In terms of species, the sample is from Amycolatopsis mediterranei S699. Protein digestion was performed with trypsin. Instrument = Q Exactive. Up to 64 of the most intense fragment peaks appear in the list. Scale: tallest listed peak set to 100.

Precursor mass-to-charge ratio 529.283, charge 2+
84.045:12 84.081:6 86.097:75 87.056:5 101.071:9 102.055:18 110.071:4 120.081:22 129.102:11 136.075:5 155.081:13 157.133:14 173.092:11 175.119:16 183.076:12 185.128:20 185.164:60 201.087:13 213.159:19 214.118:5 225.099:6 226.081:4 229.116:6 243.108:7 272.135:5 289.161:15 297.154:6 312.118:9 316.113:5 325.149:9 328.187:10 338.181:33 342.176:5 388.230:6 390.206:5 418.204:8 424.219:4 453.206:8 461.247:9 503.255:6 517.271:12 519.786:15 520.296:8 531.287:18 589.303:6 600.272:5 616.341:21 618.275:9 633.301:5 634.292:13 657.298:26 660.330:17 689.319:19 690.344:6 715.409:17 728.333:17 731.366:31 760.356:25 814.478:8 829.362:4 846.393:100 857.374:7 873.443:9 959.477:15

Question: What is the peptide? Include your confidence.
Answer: LAIAADEAAGR (confidence 90%)

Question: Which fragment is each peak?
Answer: [(84.045, "imm. E-H2O"), (86.097, "imm. L/I"), (102.055, "imm. E"), (157.133, "a2"), (175.119, "y1"), (185.128, "b2"), (316.113, "internal ADE"), (503.255, "y5"), (600.272, "y6-H2O"), (689.319, "y7"), (760.356, "y8"), (873.443, "y9")]
Probable second peptide in the scan: VLDAEIENR (2+, m/z 529.78): b2 213.159, y2 289.161, b3 328.187, y3 418.204, y4 531.287, y5 660.330, y6 731.366, y7 846.393, y8 959.477